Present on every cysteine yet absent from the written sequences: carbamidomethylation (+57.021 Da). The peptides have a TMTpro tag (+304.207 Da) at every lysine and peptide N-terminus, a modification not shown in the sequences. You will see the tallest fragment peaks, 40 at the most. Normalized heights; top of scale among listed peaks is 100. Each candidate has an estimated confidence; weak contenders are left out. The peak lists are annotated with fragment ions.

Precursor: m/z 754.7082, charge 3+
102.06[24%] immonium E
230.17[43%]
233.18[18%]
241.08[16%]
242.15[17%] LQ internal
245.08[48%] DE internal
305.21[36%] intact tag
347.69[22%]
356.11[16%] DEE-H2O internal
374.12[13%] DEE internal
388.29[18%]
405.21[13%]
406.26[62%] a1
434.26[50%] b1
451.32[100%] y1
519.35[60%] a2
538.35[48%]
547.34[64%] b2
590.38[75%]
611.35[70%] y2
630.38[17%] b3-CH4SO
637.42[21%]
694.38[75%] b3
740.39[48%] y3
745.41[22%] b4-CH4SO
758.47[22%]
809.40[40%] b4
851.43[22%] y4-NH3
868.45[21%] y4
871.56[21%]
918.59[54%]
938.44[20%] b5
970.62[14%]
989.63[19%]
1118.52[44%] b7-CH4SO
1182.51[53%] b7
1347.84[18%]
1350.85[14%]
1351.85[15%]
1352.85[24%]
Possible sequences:
  ELM(ox)DEEDVLQECK | 99%
Mods: oxidation on M3 | Chemical formula: C82[13C]14H158N18[15N]4O35S2 | Calculated monoisotopic mass: 2261.1052 Da | Precursor mass error: -1.1 ppm | Matched intensity: 66% | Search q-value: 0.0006 | Protein match: Serine/threonine-protein phosphatase 6 regulatory subunit 3 (PPP6R3, Q5H9R7) | Organism: Homo sapiens | Precursor neutral mass: 2261.103 Da | Stretches of unproven order: E6-D7, V8-L9
Likely interfering peptide: TIAPALVSK [z=2] - y2 (538.35), b3 (590.38), y3 (637.42), b5 (758.47), b6 (871.56), y6 (918.59), b7 (970.62), y7 (989.63)

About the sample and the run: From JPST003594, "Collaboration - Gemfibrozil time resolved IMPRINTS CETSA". The sample comes from Homo sapiens. The sample: strain: PC3; fraction: 18. Enzyme used for proteolysis: trypsin. Data were collected with HCD fragmentation on Q Exactive.